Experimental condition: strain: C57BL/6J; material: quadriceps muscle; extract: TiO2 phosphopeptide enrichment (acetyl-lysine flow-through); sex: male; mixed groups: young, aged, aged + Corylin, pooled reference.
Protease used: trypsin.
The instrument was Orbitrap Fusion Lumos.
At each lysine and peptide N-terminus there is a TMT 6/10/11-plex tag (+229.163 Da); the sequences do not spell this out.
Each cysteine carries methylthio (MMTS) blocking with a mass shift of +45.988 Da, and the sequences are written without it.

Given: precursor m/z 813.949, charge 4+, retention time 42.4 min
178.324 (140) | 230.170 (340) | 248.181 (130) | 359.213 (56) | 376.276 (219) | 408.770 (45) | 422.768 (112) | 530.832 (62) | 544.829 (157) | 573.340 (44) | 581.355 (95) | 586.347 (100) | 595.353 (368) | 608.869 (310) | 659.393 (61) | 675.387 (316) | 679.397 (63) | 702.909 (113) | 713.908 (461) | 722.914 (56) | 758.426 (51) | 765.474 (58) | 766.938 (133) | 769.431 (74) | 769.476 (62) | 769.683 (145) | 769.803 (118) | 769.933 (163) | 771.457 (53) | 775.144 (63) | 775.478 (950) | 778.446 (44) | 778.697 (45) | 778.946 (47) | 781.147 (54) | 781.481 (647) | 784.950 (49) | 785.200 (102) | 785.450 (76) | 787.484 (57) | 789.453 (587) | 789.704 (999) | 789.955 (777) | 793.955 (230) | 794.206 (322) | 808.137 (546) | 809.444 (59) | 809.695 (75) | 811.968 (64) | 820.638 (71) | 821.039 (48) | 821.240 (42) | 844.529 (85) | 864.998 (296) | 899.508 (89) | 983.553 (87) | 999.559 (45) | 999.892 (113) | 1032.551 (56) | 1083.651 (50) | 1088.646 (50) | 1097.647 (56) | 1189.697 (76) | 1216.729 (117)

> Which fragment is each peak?
y1 +K 376.276; y4 +PSD 675.387; y7 +PSK 1216.729; y7^2 608.869; y8^2 +T 659.393; y9^2 +S 702.909; y10^2 +Q 766.938; y12^2 +PV 864.998; y15^2 +PAS[Phospho] 1032.551; b1 +E 359.213; b3 +QK 844.529; b3^2 422.768; b5 +PF 1088.646; b5^2 544.829; b6 +T 1189.697; b6^2 595.353; b8^2 +PA 679.397; y10-17^2 758.426; y13-98^2 899.508; y15-98^2 983.553; b6-18^2 586.347; b9-98^2 713.908; b11-98^2 811.968; p-98^4 789.453; p-18^4 809.444; p-17^4 809.695; intact tag 230.170; p-98^4 iso1 789.704; p-98^4 iso2 789.955

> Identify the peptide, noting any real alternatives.
EQKPFTPAS[Phospho]PVQSTPSKPSDK
Reliability: 0.99
Lower-ranked matches: nothing close

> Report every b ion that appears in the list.
b1, b3, b5, b6 and b8.

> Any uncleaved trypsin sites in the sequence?
Missed cleavages: none.

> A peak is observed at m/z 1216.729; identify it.
m/z 1216.729 represents y7, namely the last 7 residues (PSKPSDK), charge 1+.

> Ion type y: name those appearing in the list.
y1, y4, y7, y8, y9, y10, y12 and y15.